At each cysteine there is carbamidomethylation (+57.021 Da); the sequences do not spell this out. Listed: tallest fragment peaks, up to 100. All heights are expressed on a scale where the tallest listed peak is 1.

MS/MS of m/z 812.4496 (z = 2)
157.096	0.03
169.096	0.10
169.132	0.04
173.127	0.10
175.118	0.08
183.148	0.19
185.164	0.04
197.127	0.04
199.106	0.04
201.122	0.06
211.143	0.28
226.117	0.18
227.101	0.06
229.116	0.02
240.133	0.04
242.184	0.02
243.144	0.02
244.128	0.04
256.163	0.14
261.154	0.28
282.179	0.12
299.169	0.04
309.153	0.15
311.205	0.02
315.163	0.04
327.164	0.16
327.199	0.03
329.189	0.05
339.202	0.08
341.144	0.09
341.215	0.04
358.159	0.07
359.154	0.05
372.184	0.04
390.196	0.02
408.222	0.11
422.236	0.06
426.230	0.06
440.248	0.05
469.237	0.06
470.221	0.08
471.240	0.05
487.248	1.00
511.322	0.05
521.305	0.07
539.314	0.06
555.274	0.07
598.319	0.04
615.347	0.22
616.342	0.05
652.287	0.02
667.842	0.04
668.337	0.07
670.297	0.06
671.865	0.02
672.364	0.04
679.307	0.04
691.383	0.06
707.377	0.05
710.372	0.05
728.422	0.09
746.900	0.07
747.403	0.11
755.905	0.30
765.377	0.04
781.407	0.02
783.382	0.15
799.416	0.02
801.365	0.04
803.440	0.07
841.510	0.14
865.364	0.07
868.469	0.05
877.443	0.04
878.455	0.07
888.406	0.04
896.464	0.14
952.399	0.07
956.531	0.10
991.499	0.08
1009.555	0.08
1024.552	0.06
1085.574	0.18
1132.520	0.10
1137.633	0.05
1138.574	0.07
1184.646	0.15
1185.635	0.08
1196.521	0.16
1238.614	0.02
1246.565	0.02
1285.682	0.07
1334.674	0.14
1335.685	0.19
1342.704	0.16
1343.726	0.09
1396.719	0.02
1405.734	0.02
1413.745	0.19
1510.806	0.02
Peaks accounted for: y_2 +NK at 261.154 | y_3 +E at 390.196 | y_4 +P at 487.248 | y_5 +K at 615.347 | y_6 +L at 728.422 | y_7 +L at 841.510 | y_8 +D at 956.531 | y_9 +E at 1085.574 | y_10 +V at 1184.646 | y_11 +T at 1285.682 | y_12 +G at 1342.704 | y_12(2+) at 671.865 | y_13 +A at 1413.745 | y_13(2+) at 707.377 | y_14 +P at 1510.806 | y_14(2+) at 755.905 | b_2 +LP at 211.143 | b_3 +A at 282.179 | b_4 +G at 339.202 | b_5 +T at 440.248 | b_6 +V at 539.314 | b_8 +ED at 783.382 | b_9 +L at 896.464 | b_10 +L at 1009.555 | b_11 +K at 1137.633 | y_2-H2O at 243.144 | y_2-NH3 at 244.128 | y_3-H2O at 372.184 | y_4-H2O at 469.237 | y_4-NH3 at 470.221 | y_5-NH3 at 598.319 | y_13-NH3 at 1396.719 | y_14-H2O(2+) at 746.900 | b_5-H2O at 422.236 | b_6-H2O at 521.305 | b_8-H2O at 765.377 | b_9-H2O at 878.455 | a_2 at 183.148 | a_4 at 311.205 | a_6 at 511.322 | a_9 at 868.469 | p-H2O(2+) at 803.440 | PA internal at 169.096 | TV-CO internal at 173.127 | PE-CO internal at 199.106 | TV internal at 201.122 | PAG internal at 226.117 | PE internal at 227.101 | VE internal at 229.116 | LK internal at 242.184 | PAGT internal at 327.164 | PEN internal at 341.144 | EDL internal at 358.159 | PAGTV internal at 426.230 | EDLL internal at 471.240 | PAGTVE internal at 555.274 | y_14-H2O(2+) M+1 at 747.403
Top hit: LPAGTVEDLLKPENK (prob. 99%)
Mods: none; Explained intensity: 70%; Bond coverage: 13 of 14; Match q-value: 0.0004

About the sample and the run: Enzymatic digestion was performed using trypsin. Instrument of acquisition: Q Exactive.